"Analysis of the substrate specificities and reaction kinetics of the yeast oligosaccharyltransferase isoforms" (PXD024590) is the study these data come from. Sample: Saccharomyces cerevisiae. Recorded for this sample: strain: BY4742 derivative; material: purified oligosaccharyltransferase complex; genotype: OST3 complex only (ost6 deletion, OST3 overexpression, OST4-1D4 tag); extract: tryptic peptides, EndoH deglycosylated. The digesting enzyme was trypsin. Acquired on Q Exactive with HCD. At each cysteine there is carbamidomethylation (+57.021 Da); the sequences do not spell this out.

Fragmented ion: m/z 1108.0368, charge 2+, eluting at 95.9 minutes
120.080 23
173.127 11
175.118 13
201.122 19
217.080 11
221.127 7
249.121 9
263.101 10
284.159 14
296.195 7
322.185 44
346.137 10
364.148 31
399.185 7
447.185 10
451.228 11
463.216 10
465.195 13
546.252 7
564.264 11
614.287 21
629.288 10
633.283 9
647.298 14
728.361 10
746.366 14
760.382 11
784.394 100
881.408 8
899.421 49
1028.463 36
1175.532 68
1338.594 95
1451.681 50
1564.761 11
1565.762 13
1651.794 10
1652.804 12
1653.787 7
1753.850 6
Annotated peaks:
  175.12 y1 +R
  322.19 y2 +F
  451.23 y3 +E
  614.29 y4 +Y
  784.39 y6 +GI
  899.42 y7 +N[Deamidated]
  1028.46 y8 +E
  1175.53 y9 +F
  1338.59 y10 +Y
  1451.68 y11 +L
  1564.76 y12 +L
  1651.79 y13 +S
  201.12 b2 +VT
  463.22 b4 +FD
  564.26 b5 +T
  881.41 y7-H2O
  546.25 b5-H2O
  633.28 b6-H2O
  746.37 b7-H2O
  173.13 a2
  217.08 int. DT
  221.13 int. TF-CO
  249.12 int. TF
  263.10 int. FD
  346.14 int. TFD-H2O
  364.15 int. TFD
  465.20 int. TFDT
  120.08 Imm-F
  1565.76 y12 isotope
  1652.80 y13 isotope
Sequence: VTFDTSLLYFEN[Deamidated]GIYEFR [99%]
Mods: deamidation on N12
Chemical formula: C105H147N21O32
Theoretical neutral mass: 2214.0521 Da
Error: +3.1 ppm
Matched intensity: 88%
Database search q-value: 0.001
Residues the ladder does not order: V1-T2, F3-D4, G13-I14